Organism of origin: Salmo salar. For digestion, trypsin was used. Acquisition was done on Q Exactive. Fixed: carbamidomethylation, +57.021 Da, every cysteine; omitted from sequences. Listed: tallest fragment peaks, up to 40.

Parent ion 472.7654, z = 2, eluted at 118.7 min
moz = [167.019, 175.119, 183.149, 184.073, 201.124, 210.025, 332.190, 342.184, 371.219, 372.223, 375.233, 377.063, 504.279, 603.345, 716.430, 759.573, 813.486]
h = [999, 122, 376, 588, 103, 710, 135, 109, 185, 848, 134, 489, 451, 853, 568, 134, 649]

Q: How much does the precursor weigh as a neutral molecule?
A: (m/z − 1.00728) × 2 = 943.516 Da.

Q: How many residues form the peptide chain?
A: The peptide is 8 residues long.

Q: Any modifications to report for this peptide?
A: The answer is no.

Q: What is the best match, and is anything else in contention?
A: MPIVETVR
Match confidence: 99%

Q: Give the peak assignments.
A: 175.119 [y1] | 342.184 [b3] | 375.233 [y3] | 504.279 [y4] | 603.345 [y5] | 716.430 [y6] | 813.486 [y7]

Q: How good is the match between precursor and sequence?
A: A theoretical m/z of 472.7653 puts the error at +0.2 ppm.

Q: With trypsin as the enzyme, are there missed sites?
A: None present.

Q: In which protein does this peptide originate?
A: Apolipoprotein A-I (APOA1, B5XBH3), residues 184 to 191.